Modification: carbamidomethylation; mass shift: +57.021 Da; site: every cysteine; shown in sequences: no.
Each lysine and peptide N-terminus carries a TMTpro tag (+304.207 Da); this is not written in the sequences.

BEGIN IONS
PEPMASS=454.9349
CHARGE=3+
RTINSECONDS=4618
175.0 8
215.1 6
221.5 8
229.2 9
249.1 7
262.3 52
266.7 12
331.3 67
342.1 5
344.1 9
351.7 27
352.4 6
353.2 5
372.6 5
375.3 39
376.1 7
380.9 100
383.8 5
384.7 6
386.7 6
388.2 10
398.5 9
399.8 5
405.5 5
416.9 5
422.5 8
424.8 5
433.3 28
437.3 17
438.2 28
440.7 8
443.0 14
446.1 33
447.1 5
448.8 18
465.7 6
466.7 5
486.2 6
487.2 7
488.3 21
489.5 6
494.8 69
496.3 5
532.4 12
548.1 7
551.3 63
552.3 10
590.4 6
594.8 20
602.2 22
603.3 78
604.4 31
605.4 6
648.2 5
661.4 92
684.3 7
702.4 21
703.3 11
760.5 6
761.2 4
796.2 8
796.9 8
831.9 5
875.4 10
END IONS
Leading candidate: QVEVDLLSR - 0.99
PTMs: only the fixed ones
Chemical formula: C53[13C]7H104N14[15N]2O19
Intensity explained: 70%
Bonds covered: 8 of 8
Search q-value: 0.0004
Protein: Ceramide synthase 2 (Cers2, Q924Z4)
Species: Mus musculus
Measured neutral mass: 1361.783 Da
Residues the ladder does not order: none
Annotation:
262.3 y2 +SR
375.3 y3 +L
488.3 y4 +L
603.3 y5 +D
702.4 y6 +V
351.7 y6++
465.7 y8++ +VE
433.3 b1 +Q
532.4 b2 +V
266.7 b2++
661.4 b3 +E
331.3 b3++
760.5 b4 +V
380.9 b4++
875.4 b5 +D
438.2 b5++
494.8 b6++ +L
551.3 b7++ +L
594.8 b8++ +S
376.1 y3 M+1
489.5 y4 M+1
604.4 y5 M+1
703.3 y6 M+1

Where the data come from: Origin (species): Mus musculus. Mouse liver proteins digested with trypsin, peptides labelled with TMTpro 16-plex, pooled 1:1 across channels, C18 SPE; Orbitrap Eclipse LC-MS with hrMS2, SPS-MS3 or RTS-MS3 acquisition, with or without FAIMS. Conditions of this sample: material: liver; mixed channels: liver from 8 mouse strains (129S1/SvImJ, A/J, C57BL/6J, CAST/EiJ, NOD/ShiLtJ, NZO/HlLtJ, PWK/PhJ, WSB/EiJ). The proteins had been digested by trypsin. MS/MS on Orbitrap Eclipse, fragmentation by CID. Fragment m/z values are accurate only to about 0.5.